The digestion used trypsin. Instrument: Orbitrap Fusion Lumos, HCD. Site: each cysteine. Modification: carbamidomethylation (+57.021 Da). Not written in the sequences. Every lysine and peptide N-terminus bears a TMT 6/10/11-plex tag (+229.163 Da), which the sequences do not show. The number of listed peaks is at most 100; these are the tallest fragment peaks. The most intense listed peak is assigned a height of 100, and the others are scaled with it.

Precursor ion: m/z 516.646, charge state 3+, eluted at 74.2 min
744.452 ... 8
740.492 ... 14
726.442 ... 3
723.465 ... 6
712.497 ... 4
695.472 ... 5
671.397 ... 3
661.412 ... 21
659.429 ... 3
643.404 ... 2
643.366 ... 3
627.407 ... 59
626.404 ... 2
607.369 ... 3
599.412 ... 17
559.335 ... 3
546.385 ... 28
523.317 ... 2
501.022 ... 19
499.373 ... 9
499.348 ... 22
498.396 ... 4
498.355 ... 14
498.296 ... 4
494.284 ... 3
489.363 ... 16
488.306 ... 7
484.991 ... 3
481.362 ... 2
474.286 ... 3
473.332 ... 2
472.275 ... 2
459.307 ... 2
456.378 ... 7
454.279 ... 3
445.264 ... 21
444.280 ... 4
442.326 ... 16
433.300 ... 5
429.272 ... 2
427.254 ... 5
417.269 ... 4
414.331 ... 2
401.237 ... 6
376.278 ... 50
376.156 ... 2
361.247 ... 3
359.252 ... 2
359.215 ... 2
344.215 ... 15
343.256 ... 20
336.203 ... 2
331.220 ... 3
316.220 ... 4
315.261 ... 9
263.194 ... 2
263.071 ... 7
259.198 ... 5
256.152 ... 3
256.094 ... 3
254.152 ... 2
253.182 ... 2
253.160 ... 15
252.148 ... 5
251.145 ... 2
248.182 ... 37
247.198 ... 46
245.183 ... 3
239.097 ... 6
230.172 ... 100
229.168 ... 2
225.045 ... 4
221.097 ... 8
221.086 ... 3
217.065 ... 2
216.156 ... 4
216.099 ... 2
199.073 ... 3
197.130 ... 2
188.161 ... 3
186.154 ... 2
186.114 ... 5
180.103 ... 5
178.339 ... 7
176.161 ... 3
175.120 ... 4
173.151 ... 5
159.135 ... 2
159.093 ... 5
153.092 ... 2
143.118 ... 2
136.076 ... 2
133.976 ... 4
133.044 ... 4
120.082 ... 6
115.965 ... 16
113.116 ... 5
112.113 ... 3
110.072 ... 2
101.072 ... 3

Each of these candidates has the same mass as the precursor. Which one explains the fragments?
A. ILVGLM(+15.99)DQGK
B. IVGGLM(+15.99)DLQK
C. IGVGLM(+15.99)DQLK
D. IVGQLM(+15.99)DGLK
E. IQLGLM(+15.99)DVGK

D, IVGQLM(+15.99)DGLK.

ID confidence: firm, 99%
Matched peaks: 101.07 -> Imm-Q, 230.17 -> cleaved tag, 245.18 -> y2++, 315.26 -> a1, 343.26 -> b1, 359.25 -> y1-NH3, 376.16 -> internal-LM(+15.99)D, 376.28 -> y1, 414.33 -> a2, 442.33 -> b2, 489.36 -> y2, 499.35 -> b3, 546.39 -> y3, 599.41 -> a4, 627.41 -> b4, 643.40 -> y4-H2O, 661.41 -> y4, 712.50 -> a5, 723.47 -> b5-NH3, 740.49 -> b5, 744.45 -> y5-CH4SO